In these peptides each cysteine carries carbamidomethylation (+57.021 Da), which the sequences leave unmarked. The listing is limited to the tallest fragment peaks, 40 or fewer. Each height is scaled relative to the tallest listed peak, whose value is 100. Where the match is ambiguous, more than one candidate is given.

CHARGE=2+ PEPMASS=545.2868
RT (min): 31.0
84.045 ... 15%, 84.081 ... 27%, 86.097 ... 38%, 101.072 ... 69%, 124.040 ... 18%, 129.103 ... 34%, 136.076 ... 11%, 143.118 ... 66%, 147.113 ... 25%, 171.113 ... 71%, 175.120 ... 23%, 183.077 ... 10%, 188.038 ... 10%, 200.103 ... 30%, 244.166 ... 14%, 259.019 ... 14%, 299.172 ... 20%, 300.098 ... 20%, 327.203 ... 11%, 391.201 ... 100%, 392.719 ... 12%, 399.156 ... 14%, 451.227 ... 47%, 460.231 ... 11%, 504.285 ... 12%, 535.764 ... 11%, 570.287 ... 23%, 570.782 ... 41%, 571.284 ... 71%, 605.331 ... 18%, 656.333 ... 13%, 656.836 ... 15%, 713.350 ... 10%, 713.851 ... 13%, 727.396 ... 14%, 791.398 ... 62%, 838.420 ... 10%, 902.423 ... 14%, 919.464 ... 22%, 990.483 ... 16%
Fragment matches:
391.201,y3
171.113,b2
101.072,imm. Q
143.118,a2
791.398,y7
451.227,y8-H2O 2+
86.097,imm. L/I
129.103,y1-H2O
200.103,int(AQ)
84.081,imm. K-NH3
147.113,y1
919.464,y8
299.172,b3
605.331,y5
84.045,imm. E-H2O
902.423,y8-NH3
727.396,y7-CH4SO
504.285,y4
460.231,y8 2+
327.203,y3-CH4SO
Potential peptides:
1) VAQGETLPM(+15.99)K - very high, 99%
PTMs: oxidation on M9
Precursor mass error: +5.0 ppm
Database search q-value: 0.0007
Protein's organism: Pristionchus pacificus

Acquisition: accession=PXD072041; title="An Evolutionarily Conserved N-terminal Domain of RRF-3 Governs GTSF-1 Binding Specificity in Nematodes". Species listed for the study: Caenorhabditis briggsae and Pristionchus pacificus. Cleaved with trypsin. Instrument and fragmentation method: Q Exactive Plus, HCD.